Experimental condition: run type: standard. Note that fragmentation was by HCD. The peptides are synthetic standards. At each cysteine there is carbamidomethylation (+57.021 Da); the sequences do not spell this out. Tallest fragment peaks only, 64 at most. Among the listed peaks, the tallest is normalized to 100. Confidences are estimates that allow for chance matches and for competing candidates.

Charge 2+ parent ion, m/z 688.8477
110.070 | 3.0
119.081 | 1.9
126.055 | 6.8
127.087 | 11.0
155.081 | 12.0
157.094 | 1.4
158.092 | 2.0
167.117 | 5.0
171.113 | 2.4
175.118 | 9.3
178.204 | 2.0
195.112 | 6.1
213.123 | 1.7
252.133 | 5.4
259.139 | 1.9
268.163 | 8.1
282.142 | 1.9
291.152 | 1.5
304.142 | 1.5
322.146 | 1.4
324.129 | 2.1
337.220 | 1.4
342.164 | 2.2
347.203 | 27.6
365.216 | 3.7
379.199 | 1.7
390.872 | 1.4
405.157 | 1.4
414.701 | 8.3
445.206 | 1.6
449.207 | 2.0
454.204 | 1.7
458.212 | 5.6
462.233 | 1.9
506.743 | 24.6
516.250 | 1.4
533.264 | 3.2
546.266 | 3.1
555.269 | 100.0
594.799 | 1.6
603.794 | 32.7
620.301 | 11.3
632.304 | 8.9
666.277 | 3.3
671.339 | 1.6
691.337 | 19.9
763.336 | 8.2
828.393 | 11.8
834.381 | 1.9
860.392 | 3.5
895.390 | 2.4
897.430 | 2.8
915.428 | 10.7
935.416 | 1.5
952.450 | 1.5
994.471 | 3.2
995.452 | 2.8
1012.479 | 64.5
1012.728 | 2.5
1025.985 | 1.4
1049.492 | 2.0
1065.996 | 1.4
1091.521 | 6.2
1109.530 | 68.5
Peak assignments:
175.118  y1
347.203  y3
462.233  y4
533.264  y5
620.301  y6
691.337  y7
828.393  y8
414.701  y8++
915.428  y9
458.212  y9++
1012.479  y10
506.743  y10++
1109.530  y11
555.269  y11++
603.794  y12++
632.304  y13++
171.113  b2
268.163  b3
365.216  b4
379.199  b8++
158.092  y1-NH3
259.139  y2-NH3
445.206  y4-NH3
449.207  y9-H2O++
994.471  y10-H2O
995.452  y10-NH3
1091.521  y11-H2O
546.266  y11-H2O++
594.799  y12-H2O++
337.220  a4
127.087  int(GP-CO)
155.081  int(GP)
167.117  int(PP-CO)
195.112  int(PP)
252.133  int(GPP)
282.142  int(PPS)
110.070  imm H
Peptide candidates:
  LGPPPSHASADATR (confidence 99%)
Modified residues: none
Molecular formula: C58H93N19O20
Monoisotopic mass: 1375.6844 Da
Mass error: -2.6 ppm
Cleavages seen: 12 of 13
Order not fixed by the main ion series: A12-T13